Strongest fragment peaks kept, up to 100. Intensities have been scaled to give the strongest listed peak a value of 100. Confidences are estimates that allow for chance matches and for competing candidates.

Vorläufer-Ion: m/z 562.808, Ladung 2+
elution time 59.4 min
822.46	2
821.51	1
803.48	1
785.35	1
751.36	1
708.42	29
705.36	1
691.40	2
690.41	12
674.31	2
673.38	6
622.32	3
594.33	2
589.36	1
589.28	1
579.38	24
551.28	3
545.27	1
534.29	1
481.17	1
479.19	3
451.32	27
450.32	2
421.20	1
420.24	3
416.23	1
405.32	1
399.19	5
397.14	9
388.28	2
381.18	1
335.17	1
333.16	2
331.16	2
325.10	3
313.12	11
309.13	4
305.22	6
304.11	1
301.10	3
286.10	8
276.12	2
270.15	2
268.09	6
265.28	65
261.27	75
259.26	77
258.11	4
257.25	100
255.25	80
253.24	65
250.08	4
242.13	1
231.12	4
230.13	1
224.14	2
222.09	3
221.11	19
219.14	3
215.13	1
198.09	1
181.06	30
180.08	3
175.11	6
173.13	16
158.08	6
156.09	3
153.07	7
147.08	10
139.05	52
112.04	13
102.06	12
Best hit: [Acetyl]-SSSIEQK[TMTpro]
Confidence in the match: 90%
Modifications: acetylation on the N-terminus and a TMTpro tag on K7
Matched intensity: 13%
Bond coverage: 4 of 6
Source protein: PHD finger protein 6 (Phf6, G3HGI3)
Organism: Cricetulus griseus
Observed mass: 1123.601 Da
Residues whose order the peaks leave open: S1-S3
Interpreted peaks: 276.12 -> a3, 286.10 -> b3-H2O, 304.11 -> b3, 399.19 -> b4-H2O, 451.32 -> y1, 579.38 -> y2, 674.31 -> b6, 690.41 -> y3-H2O, 691.40 -> y3-NH3, 708.42 -> y3, 803.48 -> y4-H2O, 821.51 -> y4

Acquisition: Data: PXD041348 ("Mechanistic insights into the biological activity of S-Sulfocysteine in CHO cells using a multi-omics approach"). Origin (species): Cricetulus griseus. Proteolytic enzyme: trypsin. The measurements were made on timsTOF Pro.